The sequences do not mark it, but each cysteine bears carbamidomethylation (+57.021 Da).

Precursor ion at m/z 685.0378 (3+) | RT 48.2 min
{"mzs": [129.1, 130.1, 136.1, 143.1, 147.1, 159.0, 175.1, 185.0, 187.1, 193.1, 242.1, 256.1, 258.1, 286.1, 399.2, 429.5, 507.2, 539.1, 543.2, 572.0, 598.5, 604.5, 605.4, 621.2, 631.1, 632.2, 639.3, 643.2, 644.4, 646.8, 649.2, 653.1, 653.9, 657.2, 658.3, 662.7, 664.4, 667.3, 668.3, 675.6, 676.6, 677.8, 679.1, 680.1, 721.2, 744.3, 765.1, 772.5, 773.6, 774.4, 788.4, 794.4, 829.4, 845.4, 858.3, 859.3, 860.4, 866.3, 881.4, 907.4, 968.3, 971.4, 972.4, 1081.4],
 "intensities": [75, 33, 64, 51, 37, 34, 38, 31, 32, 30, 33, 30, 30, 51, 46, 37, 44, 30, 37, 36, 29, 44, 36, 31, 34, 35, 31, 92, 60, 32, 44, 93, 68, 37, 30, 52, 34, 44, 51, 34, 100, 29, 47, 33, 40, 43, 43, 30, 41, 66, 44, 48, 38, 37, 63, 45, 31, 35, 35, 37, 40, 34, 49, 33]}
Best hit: AAVHQPALAILSHTPEGANR
Conf.: near certain
Calculated monoisotopic mass: 2052.0865 Da
Error: +2.5 ppm
Intensity explained: 21%
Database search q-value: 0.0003
Source protein: Cytosol aminopeptidase domain-containing protein (A0A913WUM5)
Residues: 226-245
Taxon: Exaiptasia diaphana
Observed mass: 2052.092 Da
What each peak is: 143.1 (b2) | 175.1 (y1) | 242.1 (b3) | 399.2 (y4-H2O or y11+++) | 507.2 (b5) | 543.2 (b11++) | 643.2 (y6) | 679.1 (precursor-H2O+++) | 744.3 (y7) | 788.4 (b8) | 881.4 (y8) | 968.3 (y9) | 1081.4 (y10)

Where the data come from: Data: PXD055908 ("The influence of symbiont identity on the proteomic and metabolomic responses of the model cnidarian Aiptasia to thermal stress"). The sample comes from Exaiptasia diaphana. Conditions of this sample: material: host tissue fraction (symbionts removed). The peptides result from digestion with trypsin. Mass spectrometer: Orbitrap Fusion Lumos. Fragmentation method: HCD. The fragment scans are low resolution (about ±0.5 m/z).